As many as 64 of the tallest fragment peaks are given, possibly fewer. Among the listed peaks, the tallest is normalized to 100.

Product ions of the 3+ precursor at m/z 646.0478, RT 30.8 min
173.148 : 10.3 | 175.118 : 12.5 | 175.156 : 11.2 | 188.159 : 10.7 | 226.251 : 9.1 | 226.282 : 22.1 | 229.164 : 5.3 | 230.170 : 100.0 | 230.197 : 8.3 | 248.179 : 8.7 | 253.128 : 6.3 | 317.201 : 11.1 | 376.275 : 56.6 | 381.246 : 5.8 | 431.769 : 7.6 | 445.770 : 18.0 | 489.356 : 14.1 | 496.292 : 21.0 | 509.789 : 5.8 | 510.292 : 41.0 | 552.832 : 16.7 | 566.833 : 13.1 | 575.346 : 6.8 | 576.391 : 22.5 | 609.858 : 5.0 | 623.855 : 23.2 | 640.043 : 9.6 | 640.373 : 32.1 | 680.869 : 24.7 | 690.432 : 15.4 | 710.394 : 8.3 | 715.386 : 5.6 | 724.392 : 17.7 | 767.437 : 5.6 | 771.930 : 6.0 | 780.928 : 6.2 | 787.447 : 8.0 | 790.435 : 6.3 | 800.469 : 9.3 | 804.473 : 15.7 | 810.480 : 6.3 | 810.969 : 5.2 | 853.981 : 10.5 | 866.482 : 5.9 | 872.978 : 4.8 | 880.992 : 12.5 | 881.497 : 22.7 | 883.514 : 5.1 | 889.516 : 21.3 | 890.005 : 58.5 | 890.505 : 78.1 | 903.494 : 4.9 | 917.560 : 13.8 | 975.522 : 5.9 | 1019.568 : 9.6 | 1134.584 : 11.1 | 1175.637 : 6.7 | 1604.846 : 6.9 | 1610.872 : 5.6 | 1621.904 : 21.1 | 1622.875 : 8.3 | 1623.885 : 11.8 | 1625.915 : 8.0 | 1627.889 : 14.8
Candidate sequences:
1) (+229.16)-SSK(+229.16)EELNNSLK(+229.16): secure
Modified residues: a TMT 6/10/11-plex tag on the N-terminus, a TMT 6/10/11-plex tag on K3 and a TMT 6/10/11-plex tag on K11
Error: -1.5 ppm
Bond coverage: 9 of 10
Source protein: Centromere protein F (CENPF, P49454)
Identified fragments: intact tag at 230.170, b1 at 317.201, y1 at 376.275, b3++ at 381.246, b4++ at 445.770, y2 at 489.356, b5++ at 510.292, b6++ at 566.833, y3 at 576.391, b7++ at 623.855, prec-H2O+++ at 640.043, prec-NH3+++ at 640.373, b8++ at 680.869, y4 at 690.432, b9-H2O++ at 715.386, b9++ at 724.392, b10-H2O++ at 771.930, b10++ at 780.928, y5-NH3 at 787.447, y5 at 804.473, y10++ at 810.480, y6 at 917.560, b5 at 1019.568, y8 at 1175.637

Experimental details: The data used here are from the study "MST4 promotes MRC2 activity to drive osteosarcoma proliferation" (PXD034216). Sample source (organism): Homo sapiens. Proteolysis: trypsin. Precursors were fragmented using HCD; instrument: Orbitrap Fusion.